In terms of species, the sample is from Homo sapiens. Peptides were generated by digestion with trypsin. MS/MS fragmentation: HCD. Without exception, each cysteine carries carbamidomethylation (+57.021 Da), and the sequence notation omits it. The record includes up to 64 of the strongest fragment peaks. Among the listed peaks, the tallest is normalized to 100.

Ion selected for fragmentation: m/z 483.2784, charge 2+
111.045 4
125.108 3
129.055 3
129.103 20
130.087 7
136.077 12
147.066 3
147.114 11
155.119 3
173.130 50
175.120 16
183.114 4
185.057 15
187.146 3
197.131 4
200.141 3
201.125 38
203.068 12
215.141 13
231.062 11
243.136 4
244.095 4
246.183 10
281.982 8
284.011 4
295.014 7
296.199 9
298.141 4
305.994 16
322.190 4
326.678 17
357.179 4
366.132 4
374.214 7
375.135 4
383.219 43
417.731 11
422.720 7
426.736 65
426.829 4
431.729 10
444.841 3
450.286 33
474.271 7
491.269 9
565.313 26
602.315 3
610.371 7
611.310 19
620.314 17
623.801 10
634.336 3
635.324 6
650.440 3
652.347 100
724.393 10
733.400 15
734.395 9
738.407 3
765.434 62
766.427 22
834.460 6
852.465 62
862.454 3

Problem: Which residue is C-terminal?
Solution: It is arginine (R).

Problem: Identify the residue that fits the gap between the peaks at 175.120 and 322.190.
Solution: The residue mass of phenylalanine (F) is 147.068, which matches the gap of 147.070.

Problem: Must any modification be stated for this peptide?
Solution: None.

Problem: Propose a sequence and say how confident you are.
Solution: LSLSDKFR (0.99)

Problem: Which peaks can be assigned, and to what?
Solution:
  173.130 a2
  175.120 y1
  183.114 b2-H2O
  185.057 int SD-H2O
  201.125 b2
  203.068 int SD
  296.199 b3-H2O
  322.190 y2
  326.678 y5 2+
  374.214 y6-H2O 2+
  383.219 y6 2+
  417.731 y7-H2O 2+
  426.736 y7 2+
  450.286 y3
  474.271 p-H2O 2+
  565.313 y4
  634.336 y5-H2O
  635.324 y5-NH3
  652.347 y5
  765.434 y6
  834.460 y7-H2O
  852.465 y7

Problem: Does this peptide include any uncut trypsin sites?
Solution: The enzyme failed to cut after K6, giving a count of 1.

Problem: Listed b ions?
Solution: b2.

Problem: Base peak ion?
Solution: The peak at m/z 652.347 is y5: the last 5 residues (SDKFR), charge 1+.

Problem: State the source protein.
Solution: Sterile alpha motif domain-containing protein 15 (SAMD15, Q9P1V8), residues 449 to 456.